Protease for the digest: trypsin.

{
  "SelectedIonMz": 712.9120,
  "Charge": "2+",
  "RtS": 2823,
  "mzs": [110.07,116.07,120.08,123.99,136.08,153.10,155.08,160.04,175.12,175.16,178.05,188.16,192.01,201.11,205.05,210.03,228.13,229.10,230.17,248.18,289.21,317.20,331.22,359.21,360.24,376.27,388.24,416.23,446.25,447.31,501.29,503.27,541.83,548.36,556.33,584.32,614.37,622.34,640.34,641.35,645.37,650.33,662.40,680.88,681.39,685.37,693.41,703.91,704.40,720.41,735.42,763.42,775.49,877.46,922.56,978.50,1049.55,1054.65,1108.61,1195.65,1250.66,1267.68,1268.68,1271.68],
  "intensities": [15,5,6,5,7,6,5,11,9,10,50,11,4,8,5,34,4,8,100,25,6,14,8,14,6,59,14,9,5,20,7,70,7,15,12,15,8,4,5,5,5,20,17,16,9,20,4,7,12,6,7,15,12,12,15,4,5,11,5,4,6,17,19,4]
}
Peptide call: [TMT6plex]-SADFLNTAK[TMT6plex]
How sure: very high, 99%
Runners-up: none close
PTMs: a TMT 6/10/11-plex tag on the N-terminus and a TMT 6/10/11-plex tag on K9 | Elemental formula: C58[13C]8H107N13[15N]2O19 | Error: +1.2 ppm | Cleavages seen: 8 of 8
Fragment assignments:
mz,ion
120.08,imm(F)
230.17,intact tag
289.21,a1
317.20,b1
360.24,a2
376.27,y1
388.24,b2
447.31,y2
503.27,b3
548.36,y3
622.34,a4
645.37,y4-NH3
650.33,b4
662.40,y4
703.91,parent-H2O++
704.40,parent-NH3++
735.42,a5
763.42,b5
775.49,y5
877.46,b6
922.56,y6
978.50,b7
1049.55,b8
1108.61,y8